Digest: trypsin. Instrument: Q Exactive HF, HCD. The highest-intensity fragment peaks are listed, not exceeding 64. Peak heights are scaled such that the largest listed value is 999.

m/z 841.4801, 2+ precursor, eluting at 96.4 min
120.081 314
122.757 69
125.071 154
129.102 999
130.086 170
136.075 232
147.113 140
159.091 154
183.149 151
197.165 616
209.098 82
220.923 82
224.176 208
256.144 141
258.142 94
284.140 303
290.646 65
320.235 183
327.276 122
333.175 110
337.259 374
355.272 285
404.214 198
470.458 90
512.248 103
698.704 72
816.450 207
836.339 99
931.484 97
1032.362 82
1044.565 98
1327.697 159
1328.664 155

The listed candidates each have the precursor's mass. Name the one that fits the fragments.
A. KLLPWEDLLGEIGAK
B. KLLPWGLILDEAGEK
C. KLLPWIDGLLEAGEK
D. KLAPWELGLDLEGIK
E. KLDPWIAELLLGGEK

C = KLLPWIDGLLEAGEK.

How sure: secure, 99%
Explained peaks:
129.102 y1-H2O
130.086 y1-NH3
147.113 y1
159.091 Imm-W
224.176 b2-H2O
258.142 y2-H2O
327.276 a3
333.175 y3
337.259 b3-H2O
355.272 b3
404.214 y4
816.450 y8
931.484 y9
1044.565 y10
1327.697 y12